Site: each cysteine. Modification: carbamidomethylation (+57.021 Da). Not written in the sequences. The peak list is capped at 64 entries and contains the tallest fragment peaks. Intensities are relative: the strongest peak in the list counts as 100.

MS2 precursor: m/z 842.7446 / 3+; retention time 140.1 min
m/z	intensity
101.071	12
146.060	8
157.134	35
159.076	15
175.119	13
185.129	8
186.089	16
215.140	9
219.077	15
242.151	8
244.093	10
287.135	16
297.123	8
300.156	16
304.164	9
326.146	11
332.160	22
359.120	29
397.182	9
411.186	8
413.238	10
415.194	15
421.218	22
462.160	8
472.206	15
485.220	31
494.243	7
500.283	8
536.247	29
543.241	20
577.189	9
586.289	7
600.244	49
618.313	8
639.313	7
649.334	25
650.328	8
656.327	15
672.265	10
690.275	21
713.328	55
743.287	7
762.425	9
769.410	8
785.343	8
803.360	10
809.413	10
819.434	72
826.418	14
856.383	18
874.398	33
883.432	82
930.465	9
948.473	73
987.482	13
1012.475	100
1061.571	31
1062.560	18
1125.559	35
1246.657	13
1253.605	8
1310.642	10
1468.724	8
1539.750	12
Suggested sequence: LW(diox)DQDIAIAGTGQIEGLLDYM(ox)R (prob. 0.85)
Calculated mass: 2525.2108 Da
Cleavages seen: 16 of 21
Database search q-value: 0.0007
Neutral mass: 2525.212 Da
Order taken from the database: L1-W2, D3-D5, G10-T11, Y20-M21
Peak assignments: y1 +R = 175.119, y3 +YM(ox) = 485.220, y4 +D = 600.244, y5 +L = 713.328, y6 +L = 826.418, y7 +G = 883.432, y8 +E = 1012.475, y9 +I = 1125.559, y10 +Q = 1253.605, y11 +G = 1310.642, y13 +GT = 1468.724, y14 +A = 1539.750, b2 +LW(diox) = 332.160, b5 +DQD = 690.275, b6 +I = 803.360, b7 +A = 874.398, b8 +I = 987.482, y3-CH4SO = 421.218, y4-CH4SO = 536.247, y5-CH4SO = 649.334, y7-CH4SO = 819.434, y9-CH4SO = 1061.571, y10-H2O^2 = 618.313, b5-H2O = 672.265, b6-H2O = 785.343, b7-H2O = 856.383, a2 = 304.164, internal IA-CO = 157.134, internal GT = 159.076, internal IA = 185.129, internal GQ = 186.089, internal QI = 242.151, internal DQ = 244.093, internal TGQ = 287.135, internal DIA = 300.156, internal DQD = 359.120, internal DIAI = 413.238, internal W(diox)DQ = 462.160, internal DQDI = 472.206, internal W(diox)DQD = 577.189, Imm-Q = 101.071

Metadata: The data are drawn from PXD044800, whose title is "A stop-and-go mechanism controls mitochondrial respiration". Species sampled: Saccharomyces cerevisiae. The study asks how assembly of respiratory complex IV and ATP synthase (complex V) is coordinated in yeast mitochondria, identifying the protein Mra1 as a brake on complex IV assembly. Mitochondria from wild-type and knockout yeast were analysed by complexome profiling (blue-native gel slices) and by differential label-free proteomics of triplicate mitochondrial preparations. The enzyme used for digestion was trypsin. The peptides were measured on Orbitrap Exploris 480.